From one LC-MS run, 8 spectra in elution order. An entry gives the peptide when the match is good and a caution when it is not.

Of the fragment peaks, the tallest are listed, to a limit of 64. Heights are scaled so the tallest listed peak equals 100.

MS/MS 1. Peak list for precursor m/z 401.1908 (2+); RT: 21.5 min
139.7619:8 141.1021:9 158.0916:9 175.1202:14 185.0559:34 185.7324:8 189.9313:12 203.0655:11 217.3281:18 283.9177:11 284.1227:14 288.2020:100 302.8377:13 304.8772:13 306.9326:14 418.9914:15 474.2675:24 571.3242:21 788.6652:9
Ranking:
1. DDPADIR (firm)
Peaks accounted for: [(288.2020, "y2"), (474.2675, "y4"), (571.3242, "y5"), (175.1202, "y1"), (284.1227, "internal DPA"), (203.0655, "a2"), (158.0916, "y1-NH3")]

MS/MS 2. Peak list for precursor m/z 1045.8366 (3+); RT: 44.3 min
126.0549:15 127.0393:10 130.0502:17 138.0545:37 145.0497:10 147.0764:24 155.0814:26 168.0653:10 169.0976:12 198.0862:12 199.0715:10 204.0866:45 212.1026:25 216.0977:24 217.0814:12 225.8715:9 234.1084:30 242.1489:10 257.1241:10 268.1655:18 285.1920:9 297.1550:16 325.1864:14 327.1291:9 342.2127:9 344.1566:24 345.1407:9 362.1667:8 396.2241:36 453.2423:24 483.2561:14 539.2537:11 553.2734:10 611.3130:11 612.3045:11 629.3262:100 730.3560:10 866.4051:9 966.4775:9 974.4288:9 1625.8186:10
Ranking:
1. AANPAQNQAEGLAGEPNLQSQSQTTPGLQSQ (tentative)
Peaks accounted for: [(629.3262, "y6"), (396.2241, "internal PGLQ"), (234.1084, "y2"), (155.0814, "internal PG"), (212.1026, "internal NP"), (147.0764, "y1"), (216.0977, "y2-H2O"), (453.2423, "internal PNLQ"), (344.1566, "y3-H2O"), (268.1655, "internal PGL"), (130.0502, "y1-NH3"), (297.1550, "internal PAQ"), (483.2561, "internal PGLQS"), (325.1864, "internal PNL"), (217.0814, "y2-NH3"), (169.0976, "internal PA"), (611.3130, "y6-H2O"), (539.2537, "internal PAQNQ"), (612.3045, "y6-NH3"), (257.1241, "b3"), (242.1489, "internal LQ"), (553.2734, "b6"), (345.1407, "y3-NH3"), (866.4051, "b9"), (362.1667, "y3")]

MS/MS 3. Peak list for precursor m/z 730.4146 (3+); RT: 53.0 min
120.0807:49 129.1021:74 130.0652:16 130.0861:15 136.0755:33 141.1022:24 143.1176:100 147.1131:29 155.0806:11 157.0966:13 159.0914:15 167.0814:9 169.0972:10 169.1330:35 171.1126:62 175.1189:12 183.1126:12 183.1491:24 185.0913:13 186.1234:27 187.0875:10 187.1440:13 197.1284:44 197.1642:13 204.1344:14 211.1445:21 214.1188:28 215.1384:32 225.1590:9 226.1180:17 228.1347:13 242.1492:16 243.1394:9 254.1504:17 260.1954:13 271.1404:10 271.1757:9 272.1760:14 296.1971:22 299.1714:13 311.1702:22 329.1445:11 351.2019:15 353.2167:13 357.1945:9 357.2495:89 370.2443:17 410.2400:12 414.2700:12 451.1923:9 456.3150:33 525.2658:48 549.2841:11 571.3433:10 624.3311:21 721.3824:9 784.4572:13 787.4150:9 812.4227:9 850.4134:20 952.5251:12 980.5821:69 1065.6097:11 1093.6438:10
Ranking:
1. GLAGVNVENNKIPVNVDVPIK (firm)
Peaks accounted for: [(143.1176, "a2"), (357.2495, "y3"), (129.1021, "y1-H2O"), (980.5821, "y9"), (171.1126, "b2"), (525.2658, "internal PVNVD"), (456.3150, "y4"), (147.1131, "y1"), (311.1702, "internal PVN"), (624.3311, "internal PVNVDV"), (242.1492, "b3"), (130.0861, "y1-NH3"), (299.1714, "b4"), (260.1954, "y2"), (228.1347, "internal AGV"), (784.4572, "y7"), (410.2400, "internal PVNV"), (329.1445, "internal NVD"), (271.1404, "internal GVN"), (1093.6438, "y10"), (571.3433, "y5"), (271.1757, "a4")]

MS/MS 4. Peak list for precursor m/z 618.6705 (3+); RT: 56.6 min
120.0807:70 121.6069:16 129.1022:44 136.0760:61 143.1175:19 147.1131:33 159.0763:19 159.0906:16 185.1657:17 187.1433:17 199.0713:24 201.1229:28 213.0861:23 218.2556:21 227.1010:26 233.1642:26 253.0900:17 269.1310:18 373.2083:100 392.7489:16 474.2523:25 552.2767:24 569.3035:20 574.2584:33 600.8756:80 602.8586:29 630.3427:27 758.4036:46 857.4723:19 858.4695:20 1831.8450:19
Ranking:
1. QNAAALVDTLVGAGVTPEK (good)
Peaks accounted for: [(373.2083, "y3"), (758.4036, "y8"), (129.1022, "y1-H2O"), (147.1131, "y1"), (630.3427, "y6"), (474.2523, "y4"), (552.2767, "b6-NH3"), (569.3035, "b6"), (858.4695, "y9 iso1"), (857.4723, "y9")]

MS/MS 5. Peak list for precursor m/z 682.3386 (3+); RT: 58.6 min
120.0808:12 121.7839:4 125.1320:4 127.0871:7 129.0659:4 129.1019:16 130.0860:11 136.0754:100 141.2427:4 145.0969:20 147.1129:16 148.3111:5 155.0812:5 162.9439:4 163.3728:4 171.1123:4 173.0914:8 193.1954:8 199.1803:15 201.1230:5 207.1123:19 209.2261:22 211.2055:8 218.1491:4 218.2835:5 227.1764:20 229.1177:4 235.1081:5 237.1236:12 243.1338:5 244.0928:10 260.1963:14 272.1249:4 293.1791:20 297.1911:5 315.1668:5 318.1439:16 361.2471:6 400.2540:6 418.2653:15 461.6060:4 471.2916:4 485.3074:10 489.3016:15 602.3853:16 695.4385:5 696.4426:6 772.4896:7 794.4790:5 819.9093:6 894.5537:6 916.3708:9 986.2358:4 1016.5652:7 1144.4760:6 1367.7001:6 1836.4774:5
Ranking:
1. ATYAGDVTDIDEGILAGTLK, carrying a sodium ion in place of a proton (+21.982 Da) at an undetermined site (good)
Peaks accounted for: [(136.0754, "Imm-Y"), (145.0969, "a2"), (227.1764, "internal IL"), (293.1791, "y6-NH3++"), (207.1123, "internal YA-CO"), (147.1129, "y1"), (129.1019, "y1-H2O"), (602.3853, "y6"), (318.1439, "b3-H2O"), (199.1803, "internal IL-CO"), (489.3016, "y5"), (418.2653, "y4"), (260.1963, "y2"), (130.0860, "y1-NH3"), (244.0928, "internal AGD"), (916.3708, "b9"), (173.0914, "b2"), (1016.5652, "y10"), (772.4896, "y8"), (361.2471, "y3"), (1144.4760, "b11"), (819.9093, "y16++"), (1367.7001, "y13"), (400.2540, "y4-H2O"), (235.1081, "internal YA"), (155.0812, "b2-H2O"), (201.1230, "y4-NH3++"), (471.2916, "y5-H2O"), (272.1249, "internal GDV"), (171.1123, "internal GI"), (229.1177, "internal ID"), (129.0659, "internal AG")]

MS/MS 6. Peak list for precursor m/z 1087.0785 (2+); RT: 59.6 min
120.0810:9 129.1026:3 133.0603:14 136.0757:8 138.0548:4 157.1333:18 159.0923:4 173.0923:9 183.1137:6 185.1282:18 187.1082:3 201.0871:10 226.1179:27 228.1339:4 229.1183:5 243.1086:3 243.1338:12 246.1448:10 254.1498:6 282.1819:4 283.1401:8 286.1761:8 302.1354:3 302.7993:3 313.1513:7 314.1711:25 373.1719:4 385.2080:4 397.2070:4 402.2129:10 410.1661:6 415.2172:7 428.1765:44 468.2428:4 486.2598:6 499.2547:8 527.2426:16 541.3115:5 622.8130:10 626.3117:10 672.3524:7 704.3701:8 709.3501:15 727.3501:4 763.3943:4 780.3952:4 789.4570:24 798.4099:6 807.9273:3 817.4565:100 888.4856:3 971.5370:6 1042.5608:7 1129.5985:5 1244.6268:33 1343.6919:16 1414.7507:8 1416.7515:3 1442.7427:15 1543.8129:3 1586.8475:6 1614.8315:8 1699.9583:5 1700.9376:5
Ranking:
1. ALAERYLPQSDVVTAIEALN (firm)
Peaks accounted for: [(817.4565, "b7"), (428.1765, "internal PQSD"), (1244.6268, "b11"), (226.1179, "internal PQ"), (314.1711, "internal LAE"), (789.4570, "a7"), (157.1333, "a2"), (185.1282, "b2"), (527.2426, "internal PQSDV"), (1343.6919, "b12"), (1442.7427, "b13"), (133.0603, "y1"), (243.1338, "internal IE"), (622.8130, "b11++"), (246.1448, "y2"), (201.0871, "internal AE"), (626.3117, "internal PQSDVV"), (173.0923, "internal TA"), (704.3701, "b6"), (286.1761, "internal TAI"), (136.0757, "Imm-Y"), (1614.8315, "b15"), (1042.5608, "b9"), (672.3524, "b12++"), (313.1513, "internal PQS"), (415.2172, "internal DVVT"), (1586.8475, "a15"), (1129.5985, "b10"), (229.1183, "y2-NH3"), (541.3115, "b5"), (385.2080, "b4"), (763.3943, "b14-H2O++"), (228.1339, "y2-H2O"), (807.9273, "b15++"), (1543.8129, "b14"), (302.1354, "internal SDV")]

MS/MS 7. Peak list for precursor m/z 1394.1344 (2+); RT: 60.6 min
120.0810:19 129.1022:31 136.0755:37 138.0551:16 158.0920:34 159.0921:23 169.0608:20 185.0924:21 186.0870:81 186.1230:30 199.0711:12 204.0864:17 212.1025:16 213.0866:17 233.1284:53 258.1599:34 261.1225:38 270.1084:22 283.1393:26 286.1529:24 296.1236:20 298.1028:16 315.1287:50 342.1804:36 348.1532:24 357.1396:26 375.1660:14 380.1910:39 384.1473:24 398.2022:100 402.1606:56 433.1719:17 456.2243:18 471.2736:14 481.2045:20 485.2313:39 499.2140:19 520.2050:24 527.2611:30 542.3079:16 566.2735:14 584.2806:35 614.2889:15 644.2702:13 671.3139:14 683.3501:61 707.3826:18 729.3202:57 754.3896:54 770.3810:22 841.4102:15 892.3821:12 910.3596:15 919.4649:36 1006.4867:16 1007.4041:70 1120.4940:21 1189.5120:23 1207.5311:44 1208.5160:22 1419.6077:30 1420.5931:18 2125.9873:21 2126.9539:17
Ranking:
1. NAESPYPPFGGASDYDLSPDGKWVAF (good)
Peaks accounted for: [(398.2022, "internal PDGK"), (186.0870, "b2"), (683.3501, "internal PDGKWV"), (402.1606, "b4"), (315.1287, "b3"), (136.0755, "Imm-Y"), (919.4649, "y8"), (342.1804, "internal PPF"), (584.2806, "internal PDGKW"), (158.0920, "a2"), (527.2611, "internal PPFGGA"), (357.1396, "internal SPDG"), (348.1532, "internal SPY"), (384.1473, "b4-H2O"), (159.0921, "Imm-W"), (270.1084, "internal PDG"), (2125.9873, "y20"), (481.2045, "b5-H2O"), (169.0608, "b2-NH3"), (120.0810, "Imm-F"), (499.2140, "b5"), (707.3826, "y6"), (456.2243, "internal PPFGG"), (1006.4867, "y9"), (298.1028, "b3-NH3"), (471.2736, "internal GKWV"), (644.2702, "b6-H2O")]

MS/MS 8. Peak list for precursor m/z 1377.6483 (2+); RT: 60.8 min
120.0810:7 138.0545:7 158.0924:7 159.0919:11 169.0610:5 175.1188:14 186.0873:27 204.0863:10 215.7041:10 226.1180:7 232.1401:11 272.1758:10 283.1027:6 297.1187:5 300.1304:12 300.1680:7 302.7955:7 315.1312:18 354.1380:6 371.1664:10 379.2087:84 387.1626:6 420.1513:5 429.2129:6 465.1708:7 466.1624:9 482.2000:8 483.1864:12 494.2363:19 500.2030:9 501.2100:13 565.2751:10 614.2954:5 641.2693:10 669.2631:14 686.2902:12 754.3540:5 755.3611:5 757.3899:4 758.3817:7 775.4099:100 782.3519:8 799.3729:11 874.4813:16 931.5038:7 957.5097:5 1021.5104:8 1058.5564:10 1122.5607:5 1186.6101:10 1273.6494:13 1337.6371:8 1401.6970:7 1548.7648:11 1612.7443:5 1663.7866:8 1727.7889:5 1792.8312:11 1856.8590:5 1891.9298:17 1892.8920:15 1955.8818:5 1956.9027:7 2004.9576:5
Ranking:
1. GQNAEWIVEDFQSGATM(ox)VPLADFGR (firm)
Peaks accounted for: [(775.4099, "y7"), (379.2087, "y3"), (186.0873, "b2"), (494.2363, "y4"), (315.1312, "internal NAE"), (1891.9298, "y18-CH4SO"), (874.4813, "y8"), (175.1188, "y1"), (669.2631, "b6-NH3"), (501.2100, "internal NAEW"), (1273.6494, "y13-CH4SO"), (483.1864, "b5-NH3"), (686.2902, "b6"), (300.1304, "b3"), (159.0919, "Imm-W"), (799.3729, "b7"), (232.1401, "y2"), (371.1664, "b4"), (1058.5564, "y10-CH4SO"), (272.1758, "internal WI-CO"), (565.2751, "y5"), (500.2030, "b5"), (782.3519, "b7-NH3"), (1337.6371, "y13"), (482.2000, "b5-H2O"), (1021.5104, "y9"), (758.3817, "y7-NH3"), (300.1680, "internal WI"), (120.0810, "Imm-F"), (158.0924, "a2"), (283.1027, "b3-NH3"), (354.1380, "b4-NH3"), (429.2129, "internal EWI"), (1727.7889, "y16"), (1856.8590, "y17"), (169.0610, "b2-NH3"), (1122.5607, "y10"), (297.1187, "internal NAE-H2O"), (957.5097, "y9-CH4SO"), (757.3899, "y7-H2O")]

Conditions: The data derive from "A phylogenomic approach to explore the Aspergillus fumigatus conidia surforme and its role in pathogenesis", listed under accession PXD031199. The proteins were cleaved with trypsin. Spectra were acquired on Q Exactive HF.